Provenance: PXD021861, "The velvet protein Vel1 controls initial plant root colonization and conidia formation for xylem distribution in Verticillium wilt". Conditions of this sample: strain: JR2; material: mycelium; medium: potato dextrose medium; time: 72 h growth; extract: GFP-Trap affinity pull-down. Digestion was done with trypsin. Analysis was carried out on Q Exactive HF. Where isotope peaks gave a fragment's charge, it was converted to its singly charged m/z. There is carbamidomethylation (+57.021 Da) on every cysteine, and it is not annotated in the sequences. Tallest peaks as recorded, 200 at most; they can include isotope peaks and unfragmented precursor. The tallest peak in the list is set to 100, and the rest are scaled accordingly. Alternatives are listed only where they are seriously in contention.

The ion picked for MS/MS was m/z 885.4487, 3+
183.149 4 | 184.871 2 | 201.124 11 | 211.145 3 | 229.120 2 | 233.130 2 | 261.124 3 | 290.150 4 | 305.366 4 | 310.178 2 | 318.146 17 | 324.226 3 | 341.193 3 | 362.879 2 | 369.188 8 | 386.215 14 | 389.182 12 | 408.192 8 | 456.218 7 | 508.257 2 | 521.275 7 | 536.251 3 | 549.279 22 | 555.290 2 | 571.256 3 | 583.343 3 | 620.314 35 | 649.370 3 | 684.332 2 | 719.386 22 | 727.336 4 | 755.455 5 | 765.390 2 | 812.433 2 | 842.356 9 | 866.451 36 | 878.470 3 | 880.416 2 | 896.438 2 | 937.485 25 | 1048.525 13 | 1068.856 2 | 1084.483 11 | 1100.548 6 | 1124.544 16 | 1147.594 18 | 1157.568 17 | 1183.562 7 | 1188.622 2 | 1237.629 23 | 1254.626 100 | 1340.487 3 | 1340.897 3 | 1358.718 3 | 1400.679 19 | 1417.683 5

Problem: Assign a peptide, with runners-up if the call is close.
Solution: DLMGTAKPYFIYPGYAFVAYPNR (90%)

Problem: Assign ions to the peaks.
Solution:
386.215: y3
549.279: y4
620.314: y5
719.386: y6
866.451: y7
937.485: y8
1100.548: y9
1157.568: y10
1254.626: y11
1417.683: y12
229.120: b2
1124.544: b10
1237.629: b11
1400.679: b12
1183.562: b21++
369.188: y3-NH3
571.256: b6-H2O
201.124: a2
233.130: internal PY-CO
261.124: internal PY
318.146: internal YPG
389.182: internal PGYA
408.192: internal PYF
521.275: internal PYFI
536.251: internal PGYAF

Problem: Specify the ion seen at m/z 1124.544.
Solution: Ion b10 is the peak at m/z 1124.544: the first 10 residues (DLMGTAKPYF), charge 1+.

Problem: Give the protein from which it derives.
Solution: Saccharopine dehydrogenase [NADP(+), L-glutamate-forming] (BJF96_g1439, A0A2J8FL64), residues 202 to 224.

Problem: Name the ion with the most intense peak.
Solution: The ion y11 gives the peak at m/z 1254.626; it corresponds to the last 11 residues (PGYAFVAYPNR), charge 1+.